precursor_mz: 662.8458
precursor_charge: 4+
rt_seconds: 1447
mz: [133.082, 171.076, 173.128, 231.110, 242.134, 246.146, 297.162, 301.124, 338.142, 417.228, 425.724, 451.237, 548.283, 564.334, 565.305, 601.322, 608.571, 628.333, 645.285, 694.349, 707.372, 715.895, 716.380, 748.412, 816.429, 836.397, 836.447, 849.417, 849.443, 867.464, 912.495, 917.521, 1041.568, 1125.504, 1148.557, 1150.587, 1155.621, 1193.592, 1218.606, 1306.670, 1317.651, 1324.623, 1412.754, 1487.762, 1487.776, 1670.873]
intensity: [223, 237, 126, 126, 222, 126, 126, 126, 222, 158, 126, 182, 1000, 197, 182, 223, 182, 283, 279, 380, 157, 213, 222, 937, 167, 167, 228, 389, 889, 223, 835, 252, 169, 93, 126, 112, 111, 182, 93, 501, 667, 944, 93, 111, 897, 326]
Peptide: AEHILGKPAPSESIGPSQTSIGMAAAK
Match probability: 90%
Explained intensity: 37%
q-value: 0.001
Organism: Opisthorchis viverrini
Precursor neutral mass: 2647.354 Da
Peak annotations: y6 = 548.283 | y8 = 748.412 | y9 = 849.443 | y13 = 1218.606 | b3 = 338.142 | b4 = 451.237 | b9 = 917.521 | b14^2 = 715.895 | b15 = 1487.776 | b17^2 = 836.447 | b14-H2O = 1412.754 | b14-NH3^2 = 707.372

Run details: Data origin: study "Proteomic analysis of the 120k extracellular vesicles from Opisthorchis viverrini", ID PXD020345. The sample was prepared from Opisthorchis viverrini. Sample conditions: material: 120k extracellular vesicles from adult worm excretory/secretory products; medium: RPMI 1640 with 1% glucose; extract: surface peptides (trypsin shaving). The proteins were cleaved with trypsin. Spectrometer: TripleTOF 6600.